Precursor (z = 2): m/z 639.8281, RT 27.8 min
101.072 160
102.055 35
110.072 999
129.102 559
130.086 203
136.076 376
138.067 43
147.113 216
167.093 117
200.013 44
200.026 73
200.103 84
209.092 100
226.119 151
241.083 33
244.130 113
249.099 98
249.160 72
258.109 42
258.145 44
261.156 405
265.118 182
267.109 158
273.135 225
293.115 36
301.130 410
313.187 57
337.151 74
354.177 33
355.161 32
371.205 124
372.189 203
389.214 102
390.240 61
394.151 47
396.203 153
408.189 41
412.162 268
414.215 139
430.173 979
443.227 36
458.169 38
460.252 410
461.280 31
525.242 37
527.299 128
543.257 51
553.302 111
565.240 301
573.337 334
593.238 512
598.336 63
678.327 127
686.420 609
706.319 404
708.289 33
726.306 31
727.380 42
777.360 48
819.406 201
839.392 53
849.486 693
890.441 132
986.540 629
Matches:
* YEHYIIAQNK	99%
Calculated monoisotopic mass: 1277.6404 Da; Source protein: tRNA uridine 5-carboxymethylaminomethyl modification enzyme MnmG (mnmG, A0A0B7H0N6); Residues: 557-566; Stretches of unproven order: Y1-E2
Ion assignments:
101.072 160 imm Q
102.055 35 imm E
110.072 999 imm H
129.102 559 y1-H2O
130.086 203 y1-NH3
136.076 376 imm Y
138.067 43 n/a
147.113 216 y1
167.093 117 n/a
200.013 44 n/a
200.026 73 n/a
200.103 84 int. AQ
209.092 100 n/a
226.119 151 n/a
241.083 33 n/a
244.130 113 y2-NH3
249.099 98 int. EH-H2O
249.160 72 n/a
258.109 42 n/a
258.145 44 n/a
261.156 405 y2
265.118 182 a2
267.109 158 int. EH
273.135 225 int. HY-CO
293.115 36 b2
301.130 410 int. HY
313.187 57 int. IAQ
337.151 74 n/a
354.177 33 n/a
355.161 32 n/a
371.205 124 y3-H2O
372.189 203 y3-NH3
389.214 102 y3
390.240 61 int. YII
394.151 47 n/a
396.203 153 n/a
408.189 41 n/a
412.162 268 b3-H2O
414.215 139 int. HYI
430.173 979 b3
443.227 36 y4-NH3
458.169 38 n/a
460.252 410 y4
461.280 31 n/a
525.242 37 n/a
527.299 128 int. HYII
543.257 51 int. EHYI
553.302 111 n/a
565.240 301 a4
573.337 334 y5
593.238 512 b4
598.336 63 n/a
678.327 127 a5
686.420 609 y6
706.319 404 b5
708.289 33 n/a
726.306 31 n/a
727.380 42 n/a
777.360 48 n/a
819.406 201 b6
839.392 53 n/a
849.486 693 y7
890.441 132 b7
986.540 629 y8

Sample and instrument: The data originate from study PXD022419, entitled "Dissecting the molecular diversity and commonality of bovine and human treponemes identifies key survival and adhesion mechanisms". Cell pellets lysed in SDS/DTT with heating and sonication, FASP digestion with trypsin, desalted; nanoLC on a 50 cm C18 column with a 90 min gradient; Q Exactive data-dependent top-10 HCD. Sample details: organism: Treponema phagedenis; material: cell pellet. The peptides come from proteins digested with trypsin. Recorded on Q Exactive.